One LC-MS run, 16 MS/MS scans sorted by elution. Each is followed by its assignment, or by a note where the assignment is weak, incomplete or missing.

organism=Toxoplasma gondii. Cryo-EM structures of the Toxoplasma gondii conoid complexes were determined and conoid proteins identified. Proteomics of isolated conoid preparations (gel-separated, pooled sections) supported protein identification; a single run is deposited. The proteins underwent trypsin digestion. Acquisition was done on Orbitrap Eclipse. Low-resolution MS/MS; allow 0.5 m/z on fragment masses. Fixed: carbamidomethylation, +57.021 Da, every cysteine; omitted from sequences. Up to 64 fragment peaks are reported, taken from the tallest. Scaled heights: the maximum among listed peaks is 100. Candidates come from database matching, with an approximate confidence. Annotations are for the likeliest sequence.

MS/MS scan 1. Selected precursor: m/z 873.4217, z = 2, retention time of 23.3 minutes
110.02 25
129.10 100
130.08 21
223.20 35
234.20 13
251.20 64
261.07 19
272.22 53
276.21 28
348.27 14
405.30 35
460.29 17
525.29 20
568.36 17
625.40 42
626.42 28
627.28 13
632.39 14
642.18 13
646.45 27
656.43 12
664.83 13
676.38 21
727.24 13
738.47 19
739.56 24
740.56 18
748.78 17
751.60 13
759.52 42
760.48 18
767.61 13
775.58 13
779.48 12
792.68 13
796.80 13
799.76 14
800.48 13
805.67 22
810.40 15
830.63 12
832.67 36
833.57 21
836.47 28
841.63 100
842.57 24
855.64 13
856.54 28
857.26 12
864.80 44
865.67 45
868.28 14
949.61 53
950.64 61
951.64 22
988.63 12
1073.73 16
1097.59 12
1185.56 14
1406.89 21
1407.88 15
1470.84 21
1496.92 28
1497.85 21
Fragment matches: y1-H2O = 129.10 | y9 = 949.61 | precursor-NH3^2+ = 864.80 | y6 = 625.40 | y4 = 405.30 | b2 = 276.21 | y7 = 738.47 | y2 = 261.07 | y5 = 568.36 | y3 = 348.27 | b6-NH3 = 632.39 | y12^2+ = 656.43 | b7-NH3 = 779.48
Candidate: FKGTNTM(ox)PNIGYGSNK isolated at M+1
Certainty: 0.98
Matched intensity: 25%; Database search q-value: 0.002

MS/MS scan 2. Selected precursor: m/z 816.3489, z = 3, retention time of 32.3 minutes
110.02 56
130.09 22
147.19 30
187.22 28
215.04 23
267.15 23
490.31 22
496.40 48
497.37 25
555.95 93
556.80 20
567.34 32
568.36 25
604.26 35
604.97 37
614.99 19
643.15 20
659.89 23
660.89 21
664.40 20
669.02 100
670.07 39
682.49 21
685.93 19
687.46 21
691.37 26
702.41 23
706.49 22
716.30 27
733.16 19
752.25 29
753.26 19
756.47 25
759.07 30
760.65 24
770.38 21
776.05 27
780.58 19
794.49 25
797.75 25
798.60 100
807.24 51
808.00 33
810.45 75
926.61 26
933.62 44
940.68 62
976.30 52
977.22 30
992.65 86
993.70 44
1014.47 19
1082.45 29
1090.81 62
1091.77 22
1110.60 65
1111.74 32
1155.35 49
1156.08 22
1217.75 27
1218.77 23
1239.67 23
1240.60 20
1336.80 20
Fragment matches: y12^2+ = 669.02 | b9^2+ = 555.95 | precursor-H2O^3+ = 810.45 | b9 = 1110.60 | y16^2+ or b16^2+ = 940.68 | y19^2+ = 1090.81 | H immonium = 110.02 | y17^2+ = 976.30 | y20^2+ = 1155.35 | b4 = 496.40 | b10^2+ = 604.26 | y5 or b5 = 567.34 | b9 isotope = 1111.74 | y1 = 147.19 | y8 = 926.61 | y14^2+ or y7 = 797.75 | b2 = 267.15 | y11 = 1239.67 | y12-H2O^2+ = 659.89 | y1-NH3 = 130.09 | y6 = 682.49 | y12 = 1336.80 | y6-H2O = 664.40 | y11 isotope = 1240.60
Candidate: HENDAREEEPPTDEDDFSSVK isolated at M+1
Certainty: 0.99
Matched intensity: 46%; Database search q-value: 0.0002

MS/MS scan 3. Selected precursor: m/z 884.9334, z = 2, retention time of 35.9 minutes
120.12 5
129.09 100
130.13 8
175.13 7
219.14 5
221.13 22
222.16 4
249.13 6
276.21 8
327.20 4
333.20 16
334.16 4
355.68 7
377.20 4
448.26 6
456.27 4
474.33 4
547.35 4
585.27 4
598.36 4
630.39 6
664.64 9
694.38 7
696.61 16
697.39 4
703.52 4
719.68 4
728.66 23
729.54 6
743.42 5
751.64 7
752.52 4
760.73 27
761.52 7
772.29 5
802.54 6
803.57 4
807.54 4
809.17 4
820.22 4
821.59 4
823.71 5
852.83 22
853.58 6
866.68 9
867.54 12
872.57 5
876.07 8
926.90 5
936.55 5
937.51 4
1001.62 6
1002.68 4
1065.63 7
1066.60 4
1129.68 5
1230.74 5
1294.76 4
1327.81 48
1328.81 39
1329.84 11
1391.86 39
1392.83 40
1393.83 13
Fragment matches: y12 isotope = 1392.83 | y12 = 1391.86 | y13^2+ = 760.73 | a2 = 221.13 | y12^2+ = 696.61 | y3 = 333.20 | y9 = 1065.63 | y6 = 694.38 | y1 = 175.13 | y4 = 448.26 | b2 = 249.13 | y8 = 936.55 | F immonium = 120.12 | b4 = 474.33 | y9 isotope = 1066.60 | y7 = 807.54 | b4-H2O = 456.27 | b6 = 703.52 | y11 = 1294.76 | y8 isotope = 937.51 | b3 = 377.20
Candidate: TFKPTQEEIM(ox)VDSAR isolated at M+1
Certainty: 0.99
Matched intensity: 34%; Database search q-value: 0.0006

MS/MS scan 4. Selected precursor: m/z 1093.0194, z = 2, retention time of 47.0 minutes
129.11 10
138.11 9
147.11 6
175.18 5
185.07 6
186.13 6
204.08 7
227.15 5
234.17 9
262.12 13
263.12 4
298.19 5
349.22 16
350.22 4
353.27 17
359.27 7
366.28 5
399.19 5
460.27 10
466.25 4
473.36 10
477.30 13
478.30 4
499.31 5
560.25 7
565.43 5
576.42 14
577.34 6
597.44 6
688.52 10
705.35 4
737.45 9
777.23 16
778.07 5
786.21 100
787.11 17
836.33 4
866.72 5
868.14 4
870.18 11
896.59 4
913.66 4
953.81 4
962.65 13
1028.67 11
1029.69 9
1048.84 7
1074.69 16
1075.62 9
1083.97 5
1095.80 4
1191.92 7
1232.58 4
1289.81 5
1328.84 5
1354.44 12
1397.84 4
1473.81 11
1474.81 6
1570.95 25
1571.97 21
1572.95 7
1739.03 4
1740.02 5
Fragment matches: y16^2+ = 786.21 | y16 = 1570.95 | y16 isotope = 1571.97 | y16-H2O^2+ = 777.23 | b2 = 262.12 | y18^2+ = 870.18 | y15 = 1473.81 | y4 = 473.36 | y7 = 688.52 | a2 = 234.17 | y15^2+ = 737.45 | y5 = 560.25 | y15 isotope = 1474.81 | b6-NH3 = 597.44 | y13 = 1289.81 | y1 = 175.18 | y18 isotope = 1740.02 | y12 = 1232.58 | y19^2+ = 913.66 | y18 = 1739.03 | b14 = 1397.84
Candidate: NFPSPAPPSGTSEQVGASPSNR isolated at M+1
Certainty: 0.98
Matched intensity: 47%; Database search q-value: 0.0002

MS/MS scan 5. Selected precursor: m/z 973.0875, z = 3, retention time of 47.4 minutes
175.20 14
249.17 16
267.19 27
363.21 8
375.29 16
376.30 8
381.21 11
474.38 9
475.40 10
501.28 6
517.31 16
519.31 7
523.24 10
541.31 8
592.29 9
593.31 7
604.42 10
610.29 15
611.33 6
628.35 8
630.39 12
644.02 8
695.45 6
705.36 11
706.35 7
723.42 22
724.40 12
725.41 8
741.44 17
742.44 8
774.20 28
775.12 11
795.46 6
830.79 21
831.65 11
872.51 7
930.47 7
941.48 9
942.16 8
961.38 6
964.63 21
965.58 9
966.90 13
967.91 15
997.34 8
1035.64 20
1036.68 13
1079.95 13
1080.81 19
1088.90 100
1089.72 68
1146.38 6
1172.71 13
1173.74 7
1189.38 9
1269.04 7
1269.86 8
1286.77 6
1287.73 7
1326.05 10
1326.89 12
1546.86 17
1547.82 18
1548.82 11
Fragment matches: y19^2+ = 1088.90 | y13^2+ = 774.20 | b2 = 267.19 | b6-H2O = 723.42 | y8 = 964.63 | y14^2+ = 830.79 | y9 = 1035.64 | y13 isotope = 1547.82 | b6 = 741.44 | y13 = 1546.86 | b2-H2O = 249.17 | b5-H2O = 610.29 | y1 = 175.20 | precursor-H2O^3+ = 966.90 | y9 isotope = 1036.68 | y10 = 1172.71 | b3 = 381.21 | b18^3+ = 705.36 | y23^2+ = 1326.05 | b4-H2O = 523.24 | y5 = 604.42 | b16^2+ = 941.48 | y8 isotope = 965.58 | b6 isotope = 742.44 | b5 = 628.35 | b3-H2O = 363.21 | y11^2+ = 644.02 | b4 = 541.31 | y10 isotope = 1173.74 | y11 = 1286.77 | b21^3+ = 795.46
Candidate: EHNCSIPSGCDLPYNHACSIAQTER isolated at M+1
Certainty: 0.90
Not ruled out: EHNCSIPSGCDLPYN(deam)HACSIAQTER [0.05]
A deamidated peptide is hard to tell from a heavier isotope of the unmodified one.
Matched intensity: 58%; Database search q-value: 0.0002

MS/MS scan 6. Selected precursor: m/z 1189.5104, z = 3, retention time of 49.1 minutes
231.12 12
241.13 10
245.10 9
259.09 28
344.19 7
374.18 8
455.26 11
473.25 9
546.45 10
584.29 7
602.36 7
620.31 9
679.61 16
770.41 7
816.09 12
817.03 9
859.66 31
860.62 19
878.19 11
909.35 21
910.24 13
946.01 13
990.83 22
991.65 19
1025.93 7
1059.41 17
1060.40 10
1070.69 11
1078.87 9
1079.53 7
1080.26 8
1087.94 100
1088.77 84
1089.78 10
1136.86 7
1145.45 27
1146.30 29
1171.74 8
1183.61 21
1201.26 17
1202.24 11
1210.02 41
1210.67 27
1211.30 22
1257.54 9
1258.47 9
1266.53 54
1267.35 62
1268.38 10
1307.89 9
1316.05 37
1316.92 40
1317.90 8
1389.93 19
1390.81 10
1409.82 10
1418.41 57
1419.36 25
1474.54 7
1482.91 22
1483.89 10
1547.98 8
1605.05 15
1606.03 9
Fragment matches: y19^2+ = 1087.94 | y22^2+ or b23^2+ = 1266.53 | y23^2+ = 1316.05 | y15^2+ = 859.66 | b2 = 259.09 | y20^2+ = 1145.45 | y17^2+ = 990.83 | y16^2+ = 909.35 | y18^2+ = 1059.41 | y11^2+ = 679.61 | a2 = 231.12 | y14^2+ = 816.09 | y7 = 878.19 | b4-H2O = 455.26 | y9^2+ = 546.45 | b2-H2O = 241.13 | y5 = 620.31 | b4 = 473.25 | b11-H2O = 1258.47 | y20-NH3^2+ = 1136.86 | b5-H2O = 584.29 | b7-H2O = 770.41
Candidate: EEVDEEGFVIEDGHYVSGSEHEGREESTCPR isolated at M+2
Certainty: 0.99
Matched intensity: 38%; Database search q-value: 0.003

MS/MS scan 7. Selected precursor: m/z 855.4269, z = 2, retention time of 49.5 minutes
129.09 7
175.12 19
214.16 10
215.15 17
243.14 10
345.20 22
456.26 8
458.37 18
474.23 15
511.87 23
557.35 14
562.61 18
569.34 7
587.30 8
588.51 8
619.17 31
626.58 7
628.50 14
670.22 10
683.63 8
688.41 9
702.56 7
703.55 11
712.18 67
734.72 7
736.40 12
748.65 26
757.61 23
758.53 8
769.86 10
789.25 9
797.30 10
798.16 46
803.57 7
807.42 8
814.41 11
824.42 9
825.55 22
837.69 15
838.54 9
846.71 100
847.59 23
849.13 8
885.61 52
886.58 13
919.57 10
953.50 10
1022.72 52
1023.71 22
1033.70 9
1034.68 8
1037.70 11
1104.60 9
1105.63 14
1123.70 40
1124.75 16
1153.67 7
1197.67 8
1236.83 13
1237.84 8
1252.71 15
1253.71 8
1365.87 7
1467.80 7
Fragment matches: precursor-H2O^2+ = 846.71 | y13^2+ = 712.18 | y9 = 1022.72 | y8 = 885.61 | y15^2+ = 798.16 | y10 = 1123.70 | y11^2+ = 619.17 | y9^2+ = 511.87 | y7 = 757.61 | b8 = 825.55 | b4 or y3 = 345.20 | y9 isotope = 1023.71 | y1 = 175.12 | y10^2+ = 562.61 | y4 = 458.37 | y10 isotope = 1124.75 | b12 = 1252.71 | b5 = 474.23 | y6 = 628.50 | y10-H2O = 1105.63 | y5 = 557.35 | y8 isotope = 886.58 | y11 = 1236.83 | b9 = 953.50 | y14^2+ = 769.86 | b7-H2O = 670.22 | b7 = 688.41 | b5-H2O = 456.26 | b6 = 587.30 | b8-H2O = 807.42 | y7 isotope = 758.53 | y11 isotope = 1237.84 | b12 isotope = 1253.71 | b6-H2O = 569.34 | b11 = 1153.67
Candidate: N(deam)GDGELTHQEAVLAVR
Certainty: 0.98
Mass error: +0.7 ppm; Matched intensity: 72%; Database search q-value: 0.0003

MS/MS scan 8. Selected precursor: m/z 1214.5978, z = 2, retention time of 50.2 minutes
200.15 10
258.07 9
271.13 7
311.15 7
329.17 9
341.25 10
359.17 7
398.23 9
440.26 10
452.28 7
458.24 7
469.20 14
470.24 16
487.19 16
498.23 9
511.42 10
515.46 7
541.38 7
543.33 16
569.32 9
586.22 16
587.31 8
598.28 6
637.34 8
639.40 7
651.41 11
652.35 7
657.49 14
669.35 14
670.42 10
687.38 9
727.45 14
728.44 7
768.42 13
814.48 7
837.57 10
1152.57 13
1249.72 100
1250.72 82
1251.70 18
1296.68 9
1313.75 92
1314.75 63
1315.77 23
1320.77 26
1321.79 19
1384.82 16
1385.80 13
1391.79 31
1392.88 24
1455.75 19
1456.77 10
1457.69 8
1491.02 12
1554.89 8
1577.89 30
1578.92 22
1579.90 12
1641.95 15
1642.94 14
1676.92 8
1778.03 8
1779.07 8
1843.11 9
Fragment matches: y13 = 1313.75 | y13 isotope = 1314.75 | y15 = 1455.75 | y5 = 543.33 | b6 = 586.22 | y14 = 1384.82 | b5-NH3 = 470.24 | b5 = 487.19 | y17 = 1641.95 | y13^2+ = 657.49 | y17 isotope = 1642.94 | y7 = 727.45 | b7-H2O = 669.35 | b5-H2O = 469.20 | y14 isotope = 1385.80 | b8-H2O = 768.42 | b2 = 200.15 | y3-H2O = 341.25 | y15 isotope = 1456.77 | y13-NH3 = 1296.68 | b3 = 329.17 | b4-H2O = 398.23 | b7 = 687.38 | b6-NH3 = 569.32 | y16 = 1554.89 | b6 isotope = 587.31 | y8 = 814.48 | b3-H2O = 311.15 | y3 = 359.17
Candidate: AQESAVTVSVAAPPSM(ox)ASPSPSSPR isolated at M+1
Certainty: 0.99
Matched intensity: 45%; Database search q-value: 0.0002

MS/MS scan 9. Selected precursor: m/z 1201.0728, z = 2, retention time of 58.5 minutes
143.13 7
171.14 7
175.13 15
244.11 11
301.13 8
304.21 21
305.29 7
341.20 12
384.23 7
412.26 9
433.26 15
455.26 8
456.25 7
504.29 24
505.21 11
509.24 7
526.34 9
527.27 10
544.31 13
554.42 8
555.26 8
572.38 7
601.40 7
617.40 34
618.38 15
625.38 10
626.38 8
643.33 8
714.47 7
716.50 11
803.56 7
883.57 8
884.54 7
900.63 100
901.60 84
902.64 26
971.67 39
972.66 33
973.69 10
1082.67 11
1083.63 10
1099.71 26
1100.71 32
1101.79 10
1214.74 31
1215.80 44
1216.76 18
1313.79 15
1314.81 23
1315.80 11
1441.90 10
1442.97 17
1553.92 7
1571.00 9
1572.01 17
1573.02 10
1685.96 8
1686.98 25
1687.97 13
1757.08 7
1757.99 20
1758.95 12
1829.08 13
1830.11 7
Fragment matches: y8 = 900.63 | y9 = 971.67 | y5 = 617.40 | y11 = 1214.74 | y10 = 1099.71 | y4 = 504.29 | y2 = 304.21 | y5 isotope = 618.38 | y12 = 1313.79 | y3 = 433.26 | y1 = 175.13 | a6 = 544.31 | y4 isotope = 505.21 | y10-NH3 = 1082.67 | y6 = 716.50 | b7-H2O = 625.38 | y13 = 1441.90 | y14 = 1571.00 | y8-NH3 = 883.57 | b7 = 643.33 | b6-H2O = 554.42 | y15 = 1685.96 | b2 = 171.14 | a2 = 143.13 | b6 = 572.38 | y16 = 1757.08 | y7 = 803.56 | b8 = 714.47 | y14-NH3 = 1553.92
Candidate: AVDQGTAADEQVDQAPSVLAEER isolated at M+2
Certainty: 0.95
Matched intensity: 47%; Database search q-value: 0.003

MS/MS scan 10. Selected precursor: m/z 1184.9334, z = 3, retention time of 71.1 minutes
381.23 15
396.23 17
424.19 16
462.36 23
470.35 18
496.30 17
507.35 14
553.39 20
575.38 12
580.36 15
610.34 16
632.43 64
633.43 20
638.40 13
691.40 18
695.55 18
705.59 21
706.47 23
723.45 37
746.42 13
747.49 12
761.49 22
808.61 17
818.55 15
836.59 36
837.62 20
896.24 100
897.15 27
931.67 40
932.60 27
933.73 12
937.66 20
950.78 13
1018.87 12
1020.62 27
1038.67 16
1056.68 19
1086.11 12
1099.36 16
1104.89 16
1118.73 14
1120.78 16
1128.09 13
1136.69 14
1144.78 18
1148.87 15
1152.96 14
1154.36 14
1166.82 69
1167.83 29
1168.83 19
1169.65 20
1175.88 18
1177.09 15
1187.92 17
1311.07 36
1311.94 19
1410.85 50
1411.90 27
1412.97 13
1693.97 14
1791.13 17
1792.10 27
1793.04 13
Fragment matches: y18^2+ = 896.24 | a7 = 632.43 | y14 = 1410.85 | y19^2+ = 931.67 | y27^2+ = 1311.07 | y14 isotope = 1411.90 | y18 = 1791.13 | y17 = 1693.97 | y35^3+ = 1128.09 | y8 = 746.42
Candidate: LGAPSSFSGQPSTPFAASAPPSVPQPVKDSGTAASPR isolated at M+1
Certainty: 0.60

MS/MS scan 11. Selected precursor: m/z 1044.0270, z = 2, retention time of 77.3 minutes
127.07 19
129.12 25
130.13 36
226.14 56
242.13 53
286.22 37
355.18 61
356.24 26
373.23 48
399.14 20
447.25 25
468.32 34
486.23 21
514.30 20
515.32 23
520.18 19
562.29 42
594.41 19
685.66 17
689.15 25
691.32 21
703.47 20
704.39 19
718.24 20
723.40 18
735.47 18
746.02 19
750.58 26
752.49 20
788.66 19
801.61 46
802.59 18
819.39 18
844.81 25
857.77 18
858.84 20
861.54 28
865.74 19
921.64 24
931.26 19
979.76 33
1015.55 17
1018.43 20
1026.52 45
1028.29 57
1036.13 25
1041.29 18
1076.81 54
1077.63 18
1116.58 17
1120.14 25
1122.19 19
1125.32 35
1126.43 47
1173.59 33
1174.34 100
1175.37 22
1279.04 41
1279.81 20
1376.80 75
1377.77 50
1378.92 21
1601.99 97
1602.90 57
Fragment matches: y14 = 1601.99 | y12 = 1376.80 | b3-H2O = 355.18 | y14 isotope = 1602.90 | y12 isotope = 1377.77 | b3 = 373.23 | y14^2+ = 801.61 | y5 = 562.29 | b2 = 286.22 | b4-H2O = 468.32 | y7 = 861.54 | y12^2+ = 689.15 | y4 = 447.25 | y1-H2O = 129.12 | b4 = 486.23
Candidate: VWSLPQPETSTWLN(deam)GDKK
Certainty: 0.95
Mass error: +1.1 ppm; Matched intensity: 33%; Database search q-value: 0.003

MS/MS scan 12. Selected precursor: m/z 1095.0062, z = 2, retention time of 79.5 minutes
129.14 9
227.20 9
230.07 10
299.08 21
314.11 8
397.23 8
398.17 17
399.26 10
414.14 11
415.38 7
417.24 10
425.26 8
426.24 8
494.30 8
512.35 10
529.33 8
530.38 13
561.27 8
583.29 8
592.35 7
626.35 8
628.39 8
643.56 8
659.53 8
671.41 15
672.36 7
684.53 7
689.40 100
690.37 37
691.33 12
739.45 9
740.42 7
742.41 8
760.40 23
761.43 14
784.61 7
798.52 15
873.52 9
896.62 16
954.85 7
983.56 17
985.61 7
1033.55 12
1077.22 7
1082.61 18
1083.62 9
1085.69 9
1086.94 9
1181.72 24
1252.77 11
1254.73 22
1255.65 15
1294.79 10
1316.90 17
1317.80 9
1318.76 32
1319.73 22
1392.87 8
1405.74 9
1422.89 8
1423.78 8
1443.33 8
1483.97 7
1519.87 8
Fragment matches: y7 = 689.40 | y7 isotope = 690.37 | y8 = 760.40 | b3-H2O = 299.08 | b4-H2O = 398.17 | b9-NH3 = 896.62 | b7 = 671.41 | y8 isotope = 761.43 | y10 = 1033.55 | b2 = 230.07 | b5-NH3 = 512.35 | y9 = 873.52 | y1-H2O = 129.14 | y13 = 1405.74 | b6-NH3 = 583.29 | b5 = 529.33 | a7 = 643.56 | y8-H2O = 742.41 | y6 = 592.35 | b8 = 784.61
Candidate: NN(deam)SVLAALEDQCLAPGGSDEK
Certainty: 0.70
Not ruled out: N(deam)NSVLAALEDQCLAPGGSDEK [0.20]
These differ only in where the modification sits.

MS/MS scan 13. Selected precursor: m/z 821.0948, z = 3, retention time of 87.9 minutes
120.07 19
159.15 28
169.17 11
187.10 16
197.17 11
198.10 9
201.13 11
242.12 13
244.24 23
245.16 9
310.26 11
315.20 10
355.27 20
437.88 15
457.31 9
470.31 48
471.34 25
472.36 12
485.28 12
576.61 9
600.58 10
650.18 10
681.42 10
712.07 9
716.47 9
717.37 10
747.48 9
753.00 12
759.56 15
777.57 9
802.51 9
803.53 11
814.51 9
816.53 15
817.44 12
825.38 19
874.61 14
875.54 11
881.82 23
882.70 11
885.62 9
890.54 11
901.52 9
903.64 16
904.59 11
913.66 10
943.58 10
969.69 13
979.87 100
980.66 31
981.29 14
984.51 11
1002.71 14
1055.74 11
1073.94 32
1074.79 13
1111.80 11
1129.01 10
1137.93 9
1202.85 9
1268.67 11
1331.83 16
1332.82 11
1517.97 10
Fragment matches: y18^2+ = 979.87 | y4-H2O = 470.31 | y20^2+ = 1073.94 | a2 = 159.15 | y16^2+ = 881.82 | y15^2+ = 825.38 | y8 = 903.64 | b2 = 187.10 | y12 = 1331.83 | y14^2+ = 759.56 | y7 = 816.53 | y9 = 1002.71 | b5-H2O = 485.28 | b2-H2O = 169.17 | y8 isotope = 904.59 | y10-H2O = 1055.74 | y12 isotope = 1332.82 | y14 = 1517.97 | b3 = 315.20 | b9 = 943.58 | y21^2+ = 1137.93 | y11 = 1202.85 | y8-H2O = 885.62
Candidate: SVQSTPVLMSVEEAVSAEKEAIR isolated at M+1
Certainty: 0.99
Matched intensity: 48%; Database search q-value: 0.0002

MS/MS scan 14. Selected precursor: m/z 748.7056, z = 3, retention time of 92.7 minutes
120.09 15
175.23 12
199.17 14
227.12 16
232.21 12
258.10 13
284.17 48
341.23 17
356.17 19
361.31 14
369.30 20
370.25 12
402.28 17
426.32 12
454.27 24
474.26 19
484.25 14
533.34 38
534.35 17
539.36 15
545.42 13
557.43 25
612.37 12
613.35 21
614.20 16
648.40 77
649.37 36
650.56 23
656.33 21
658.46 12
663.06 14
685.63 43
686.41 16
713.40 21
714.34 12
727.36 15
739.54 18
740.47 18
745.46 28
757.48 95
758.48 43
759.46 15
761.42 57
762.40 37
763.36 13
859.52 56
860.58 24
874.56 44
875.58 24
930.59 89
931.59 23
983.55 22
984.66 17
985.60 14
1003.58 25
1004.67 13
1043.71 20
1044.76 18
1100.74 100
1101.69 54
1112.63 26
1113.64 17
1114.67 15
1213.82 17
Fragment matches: b7 = 757.48 | y5 = 648.40 | y6 = 761.42 | y7 = 874.56 | b7 isotope = 758.48 | b12^2+ = 685.63 | y4 = 533.34 | y6 isotope = 762.40 | y5 isotope = 649.37 | b10 = 1112.63 | y8 = 1003.58 | y7 isotope = 875.58 | b9 = 983.55 | b6 = 656.33 | b10 isotope = 1113.64 | y4 isotope = 534.35 | b9 isotope = 984.66 | y3 = 402.28 | b5-H2O = 539.36 | y8 isotope = 1004.67 | y1 = 175.23
Candidate: DGLRDVTPEEQELLDMINR isolated at M+1
Certainty: 0.99
Matched intensity: 41%; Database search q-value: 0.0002

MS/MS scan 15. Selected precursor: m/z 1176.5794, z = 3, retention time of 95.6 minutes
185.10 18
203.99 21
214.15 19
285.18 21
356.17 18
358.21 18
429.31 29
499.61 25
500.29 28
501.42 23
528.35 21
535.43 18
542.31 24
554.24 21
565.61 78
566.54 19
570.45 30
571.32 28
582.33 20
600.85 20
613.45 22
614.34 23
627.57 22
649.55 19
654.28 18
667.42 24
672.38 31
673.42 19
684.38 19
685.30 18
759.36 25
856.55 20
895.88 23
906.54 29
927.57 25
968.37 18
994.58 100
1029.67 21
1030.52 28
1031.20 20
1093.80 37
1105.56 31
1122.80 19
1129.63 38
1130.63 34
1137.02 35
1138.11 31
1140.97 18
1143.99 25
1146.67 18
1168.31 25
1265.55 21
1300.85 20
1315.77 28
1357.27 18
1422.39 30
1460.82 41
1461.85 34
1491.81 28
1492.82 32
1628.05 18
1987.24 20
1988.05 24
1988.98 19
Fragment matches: y21^2+ = 1093.80 | y22^2+ = 1137.02 | y31^2+ = 1492.82 | y6 = 672.38 | y8 = 906.54 | y4-NH3 = 429.31 | y13 = 1491.81 | b11 = 927.57 | y7 = 759.36 | b8-NH3 = 667.42 | y18 isotope = 1988.05 | b6 = 542.31 | b15^2+ = 627.57 | b7 = 613.45 | y19^2+ = 1029.67 | y18 = 1987.24 | b10 = 856.55 | b8 = 684.38 | a3 or b5^2+ = 214.15 | y6-H2O = 654.28 | b13^2+ = 535.43 | b4 = 356.17 | b2 = 185.10
Candidate: LAGNADAATAAAAAISGAAPVALDGEDFHFSPEVEAK isolated at M+2
Certainty: 0.90
Matched intensity: 33%; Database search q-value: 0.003

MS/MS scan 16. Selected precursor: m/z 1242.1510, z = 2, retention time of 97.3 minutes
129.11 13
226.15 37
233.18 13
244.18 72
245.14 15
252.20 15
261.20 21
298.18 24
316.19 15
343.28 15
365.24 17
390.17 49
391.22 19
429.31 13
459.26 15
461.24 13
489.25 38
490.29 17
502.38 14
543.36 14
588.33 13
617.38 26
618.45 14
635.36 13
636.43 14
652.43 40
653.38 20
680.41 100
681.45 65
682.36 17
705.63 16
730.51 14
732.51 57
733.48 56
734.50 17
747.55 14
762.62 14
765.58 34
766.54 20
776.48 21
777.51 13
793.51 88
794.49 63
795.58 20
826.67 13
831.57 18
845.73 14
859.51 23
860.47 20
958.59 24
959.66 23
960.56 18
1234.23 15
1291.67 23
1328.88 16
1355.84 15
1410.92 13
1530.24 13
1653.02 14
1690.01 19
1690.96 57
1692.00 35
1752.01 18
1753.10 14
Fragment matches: b6 = 680.41 | b7 = 793.51 | y2 = 244.18 | y6 = 732.51 | a6 = 652.43 | y2-H2O = 226.15 | a7 = 765.58 | y5-H2O = 617.38 | b3-H2O = 298.18 | b7-NH3 = 776.48 | y14 = 1690.01 | y7 = 831.57 | b12^2+ = 705.63 | b3 = 316.19 | y3 = 343.28 | y14^2+ = 845.73 | b5 = 543.36 | y5-H2O isotope = 618.45 | b14^2+ = 826.67 | y1-H2O = 129.11 | y5 = 635.36 | b4 = 429.31 | b7-NH3 isotope = 777.51
Candidate: DTVINHIPQYLDIEVPYEVPK isolated at M+1
Certainty: 0.65
Not ruled out: DTVINHIPQ(deam)YLDIEVPYEVPK [0.20]; DTVIN(deam)HIPQYLDIEVPYEVPK [0.10]
A deamidated peptide is hard to tell from a heavier isotope of the unmodified one.